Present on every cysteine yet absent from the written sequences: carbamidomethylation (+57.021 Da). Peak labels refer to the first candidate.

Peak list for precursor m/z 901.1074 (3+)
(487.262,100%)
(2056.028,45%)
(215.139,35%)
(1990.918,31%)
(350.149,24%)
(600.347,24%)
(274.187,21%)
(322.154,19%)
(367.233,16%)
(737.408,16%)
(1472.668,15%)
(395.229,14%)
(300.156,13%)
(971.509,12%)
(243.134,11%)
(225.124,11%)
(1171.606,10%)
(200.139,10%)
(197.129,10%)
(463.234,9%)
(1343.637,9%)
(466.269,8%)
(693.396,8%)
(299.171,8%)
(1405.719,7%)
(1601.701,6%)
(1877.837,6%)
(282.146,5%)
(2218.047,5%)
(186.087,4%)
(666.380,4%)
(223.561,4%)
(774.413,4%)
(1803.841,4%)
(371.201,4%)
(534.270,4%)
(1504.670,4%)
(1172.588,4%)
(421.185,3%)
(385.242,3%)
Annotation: 487.262 = y4 | 600.347 = y5 +L | 737.408 = y6 +H | 971.509 = y8 +SF | 1343.637 = y12 | 1472.668 = y13 +E | 1877.837 = y16 +EFE | 1990.918 = y17 +I | 2218.047 = y19 +NI | 243.134 = b2 +EI | 300.156 = b3 +G | 225.124 = b2-18 | 282.146 = b3-18 | 395.229 = b4-18 | 466.269 = b5-18 | 693.396 = b7-18 | 215.139 = a2 | 186.087 = int(AN) | 299.171 = int(LAN)
Possible sequences: {"EIGLANIIEFEEGDAESFHLPSQR": "firm"}
Chemical formula: C119H181N31O41; Matched intensity: 61%; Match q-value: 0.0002; From protein: Putative methyltransferase type 11 (NVIE_027650, A0A060HUD7); Species: Nitrososphaera viennensis; Neutral mass: 2700.300 Da

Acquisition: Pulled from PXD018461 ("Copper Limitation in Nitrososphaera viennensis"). The sample was obtained from Nitrososphaera viennensis EN76. Recorded for this sample: strain: EN76; material: cells; treatment: copper limitation (TETA chelator); time: 13 days; extract: TRIzol protein extract. Digestion enzyme: trypsin. The measurements were made on Q Exactive Plus. Charge deconvolution was applied to those fragments whose charge was readable.